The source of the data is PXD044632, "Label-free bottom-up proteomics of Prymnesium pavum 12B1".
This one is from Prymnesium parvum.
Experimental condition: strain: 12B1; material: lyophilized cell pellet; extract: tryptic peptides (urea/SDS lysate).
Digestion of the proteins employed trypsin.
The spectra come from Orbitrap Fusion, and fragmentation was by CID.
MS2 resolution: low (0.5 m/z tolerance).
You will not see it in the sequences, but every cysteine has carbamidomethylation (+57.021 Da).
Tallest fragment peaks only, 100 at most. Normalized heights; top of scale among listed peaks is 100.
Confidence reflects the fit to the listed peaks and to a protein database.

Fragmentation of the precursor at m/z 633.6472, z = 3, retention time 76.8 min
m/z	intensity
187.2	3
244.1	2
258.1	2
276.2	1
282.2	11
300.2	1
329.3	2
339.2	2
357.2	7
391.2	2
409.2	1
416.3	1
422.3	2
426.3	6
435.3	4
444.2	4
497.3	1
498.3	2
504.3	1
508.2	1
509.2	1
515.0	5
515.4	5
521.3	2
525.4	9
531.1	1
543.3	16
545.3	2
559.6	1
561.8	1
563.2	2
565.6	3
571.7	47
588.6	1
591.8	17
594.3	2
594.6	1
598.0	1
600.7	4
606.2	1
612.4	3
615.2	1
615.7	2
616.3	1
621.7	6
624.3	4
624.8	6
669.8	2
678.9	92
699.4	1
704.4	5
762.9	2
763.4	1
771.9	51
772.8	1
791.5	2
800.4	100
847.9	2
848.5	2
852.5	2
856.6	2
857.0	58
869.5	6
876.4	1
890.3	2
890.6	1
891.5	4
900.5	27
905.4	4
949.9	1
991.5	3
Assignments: y3 at 422.3, y7 at 869.5, y7++ at 435.3, y10++ at 591.8, y12++ at 678.9, y13++ at 771.9, y14++ at 800.4, y15++ at 857.0, y15+++ at 571.7, y16++ at 900.5, b2 at 187.2, b4 at 357.2, y2-NH3 at 258.1, y13-H2O++ at 762.9, y14-H2O++ at 791.5, y16-H2O++ at 891.5, b3-H2O at 282.2, b5-H2O at 525.4, b5 or y9++ at 543.3
Best match: VSLGWSSPSEPNHVFQK
Certainty: very strong
Elemental formula: C86H127N23O26
Calculated monoisotopic mass: 1897.9323 Da
Intensity explained: 80%
Backbone bonds with an ion: 8 of 16
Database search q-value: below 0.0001
Precursor neutral mass: 1897.920 Da